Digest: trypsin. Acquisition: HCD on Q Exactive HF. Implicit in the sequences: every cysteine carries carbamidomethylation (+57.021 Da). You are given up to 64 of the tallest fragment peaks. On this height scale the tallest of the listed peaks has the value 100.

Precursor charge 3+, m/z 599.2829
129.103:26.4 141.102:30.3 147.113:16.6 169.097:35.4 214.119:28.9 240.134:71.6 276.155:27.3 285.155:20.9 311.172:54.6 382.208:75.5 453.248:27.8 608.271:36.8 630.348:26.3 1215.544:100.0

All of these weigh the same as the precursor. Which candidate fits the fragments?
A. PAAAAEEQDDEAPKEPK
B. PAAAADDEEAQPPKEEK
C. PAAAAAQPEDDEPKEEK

Option C. Matches (b and y ions) = 5 for A, 7 for B and 10 for C.

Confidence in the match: firm
Annotation:
147.113,y1
276.155,y2
630.348,y5
1215.544,y10
608.271,y10(2+)
169.097,b2
240.134,b3
311.172,b4
382.208,b5
453.248,b6
129.103,y1-18
141.102,a2
214.119,int(AAA)
285.155,int(AAAA)